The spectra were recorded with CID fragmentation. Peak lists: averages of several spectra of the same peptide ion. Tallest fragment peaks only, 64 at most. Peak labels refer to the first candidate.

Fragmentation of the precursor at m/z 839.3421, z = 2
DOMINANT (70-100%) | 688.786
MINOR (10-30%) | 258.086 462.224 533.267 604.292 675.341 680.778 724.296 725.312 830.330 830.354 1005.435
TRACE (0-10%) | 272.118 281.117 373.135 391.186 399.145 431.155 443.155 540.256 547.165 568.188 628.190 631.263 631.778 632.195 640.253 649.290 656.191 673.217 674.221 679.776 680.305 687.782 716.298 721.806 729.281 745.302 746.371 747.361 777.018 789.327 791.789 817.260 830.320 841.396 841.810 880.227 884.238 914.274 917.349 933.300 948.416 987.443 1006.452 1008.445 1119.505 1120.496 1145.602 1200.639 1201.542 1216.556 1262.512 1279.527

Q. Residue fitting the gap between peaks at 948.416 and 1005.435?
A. A gap of 57.019 fits glycine (G), residue mass 57.021.

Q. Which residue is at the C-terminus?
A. Arginine, i.e. R.

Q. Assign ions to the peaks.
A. 391.186 [y3 +SER] | 462.224 [y4 +A] | 533.267 [y5 +A] | 604.292 [y6 +A] | 675.341 [y7 +A] | 746.371 [y8 +A] | 948.416 [y10 +SD] | 1005.435 [y11 +G] | 1119.505 [y12 +N] | 1279.527 [y13 +C(cam)] | 640.253 [y13(2+)] | 688.786 [y14(2+) +P] | 724.296 [y15(2+) +A] | 399.145 [b4] | 673.217 [b6 +C(cam)N] | 817.260 [b8 +GS] | 987.443 [y11-H2O] | 1262.512 [y13-NH3] | 631.263 [y13-H2O(2+)] | 679.776 [y14-H2O(2+)] | 656.191 [b6-NH3] | 914.274 [b9-H2O] | 830.330 [parent-H2O(2+)] | 258.086 [int. PC(cam)] | 1006.452 [y11 isotope] | 1120.496 [y12 isotope]

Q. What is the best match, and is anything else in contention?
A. DDAPC(cam)NGSDAAAAASER
Posterior probability: 0.99
Competing matches: none

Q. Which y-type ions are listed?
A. y3, y4, y5, y6, y7, y8, y10, y11, y12, y13, y14 and y15.

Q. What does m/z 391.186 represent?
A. m/z 391.186 is labelled y3, which refers to the last 3 residues (SER), charge 1+.

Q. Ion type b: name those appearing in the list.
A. b4, b6 and b8.